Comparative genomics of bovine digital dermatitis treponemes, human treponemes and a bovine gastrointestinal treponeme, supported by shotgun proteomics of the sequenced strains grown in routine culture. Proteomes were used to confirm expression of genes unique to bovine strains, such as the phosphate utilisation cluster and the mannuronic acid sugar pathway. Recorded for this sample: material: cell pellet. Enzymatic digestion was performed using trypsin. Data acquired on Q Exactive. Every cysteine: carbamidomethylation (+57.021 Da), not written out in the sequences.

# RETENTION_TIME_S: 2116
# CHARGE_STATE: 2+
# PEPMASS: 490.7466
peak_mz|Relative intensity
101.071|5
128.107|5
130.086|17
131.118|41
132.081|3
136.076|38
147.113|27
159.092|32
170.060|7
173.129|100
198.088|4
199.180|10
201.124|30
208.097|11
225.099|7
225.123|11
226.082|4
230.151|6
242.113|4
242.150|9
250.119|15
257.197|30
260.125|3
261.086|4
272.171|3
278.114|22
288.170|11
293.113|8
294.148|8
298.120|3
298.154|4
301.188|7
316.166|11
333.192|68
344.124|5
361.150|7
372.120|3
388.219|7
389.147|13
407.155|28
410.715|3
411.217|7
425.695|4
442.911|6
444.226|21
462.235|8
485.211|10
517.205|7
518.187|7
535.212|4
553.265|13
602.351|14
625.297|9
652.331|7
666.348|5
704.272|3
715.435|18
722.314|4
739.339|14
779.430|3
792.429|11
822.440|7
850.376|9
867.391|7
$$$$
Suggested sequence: IQNYEWK (99%)
Modifications: none | Molecular formula: C46H65N11O13 | Monoisotopic mass: 979.4763 Da | Error: +2.4 ppm | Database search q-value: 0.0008 | Order not fixed by the main ion series: none
Peak assignments:
mz,ion
147.113,y1
333.192,y2
462.235,y3
625.297,y4
739.339,y5
867.391,y6
242.150,b2
130.086,y1-NH3
316.166,y2-NH3
444.226,y3-H2O
722.314,y5-NH3
850.376,y6-NH3
425.695,y6-NH3(2+)
225.123,b2-NH3
389.147,internal-NYE-H2O
407.155,internal-NYE
535.212,internal-QNYE
101.071,imm Q
136.076,imm Y
159.092,imm W